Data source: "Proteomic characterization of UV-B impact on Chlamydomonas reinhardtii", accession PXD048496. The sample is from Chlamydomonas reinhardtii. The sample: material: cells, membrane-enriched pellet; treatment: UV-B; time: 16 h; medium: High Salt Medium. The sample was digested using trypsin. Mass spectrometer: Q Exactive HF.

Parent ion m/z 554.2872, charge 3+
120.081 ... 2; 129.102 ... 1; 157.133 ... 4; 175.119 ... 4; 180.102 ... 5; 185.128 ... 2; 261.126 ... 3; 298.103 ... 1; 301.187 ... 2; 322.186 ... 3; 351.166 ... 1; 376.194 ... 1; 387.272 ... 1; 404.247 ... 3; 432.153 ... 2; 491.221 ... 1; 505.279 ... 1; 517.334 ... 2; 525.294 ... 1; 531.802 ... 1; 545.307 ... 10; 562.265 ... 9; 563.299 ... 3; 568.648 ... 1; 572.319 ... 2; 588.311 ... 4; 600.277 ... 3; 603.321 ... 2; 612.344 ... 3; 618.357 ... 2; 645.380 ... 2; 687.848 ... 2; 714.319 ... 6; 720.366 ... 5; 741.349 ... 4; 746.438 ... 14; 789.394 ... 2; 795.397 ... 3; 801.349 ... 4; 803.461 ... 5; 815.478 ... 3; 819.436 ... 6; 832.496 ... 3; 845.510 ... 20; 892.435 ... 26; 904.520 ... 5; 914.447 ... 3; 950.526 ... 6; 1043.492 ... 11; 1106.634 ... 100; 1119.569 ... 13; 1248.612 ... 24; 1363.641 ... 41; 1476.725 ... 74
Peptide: ALLDEARPTMPYQR
Confidence in the match: very strong
Modified residues: none; Elemental formula: C72H117N21O22S; Explained intensity: 41%; Bond coverage: 7 of 13; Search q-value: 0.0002; Protein's organism: Chlamydomonas reinhardtii
Peak labels:
157.133: a2
175.119: y1
185.128: b2
563.299: y4
892.435: y7
1119.569: y9
1248.612: y10
1363.641: y11
1476.725: y12
Another precursor seems to contribute: LM[Oxidation]VTQLGLSK [z=2] - b2 261.126, y4 404.247, y5 517.334, y7 746.438, y8 845.510